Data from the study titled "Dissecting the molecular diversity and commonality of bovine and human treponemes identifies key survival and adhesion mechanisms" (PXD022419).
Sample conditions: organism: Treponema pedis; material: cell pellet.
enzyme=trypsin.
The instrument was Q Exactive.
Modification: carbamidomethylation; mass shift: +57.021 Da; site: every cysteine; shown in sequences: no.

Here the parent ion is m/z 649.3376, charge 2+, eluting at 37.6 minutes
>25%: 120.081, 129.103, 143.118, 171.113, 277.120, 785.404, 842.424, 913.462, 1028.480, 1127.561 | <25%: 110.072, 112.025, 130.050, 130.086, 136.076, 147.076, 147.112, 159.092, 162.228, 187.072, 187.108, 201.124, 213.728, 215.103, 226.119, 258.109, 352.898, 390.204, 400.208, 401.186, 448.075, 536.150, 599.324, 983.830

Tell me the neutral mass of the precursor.
Neutral mass: 1296.661 Da; formula: (m/z − 1.00728) × 2.

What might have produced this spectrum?
AVVDAGWRPQAQ (very strong)

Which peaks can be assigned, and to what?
[(147.076, "y1"), (599.324, "y5"), (785.404, "y6"), (842.424, "y7"), (913.462, "y8"), (1028.480, "y9"), (1127.561, "y10"), (171.113, "b2"), (130.050, "y1-NH3"), (143.118, "a2"), (187.072, "internal DA"), (187.108, "internal VD-CO"), (215.103, "internal VD"), (226.119, "internal PQ"), (400.208, "internal GWR"), (159.092, "W immonium")]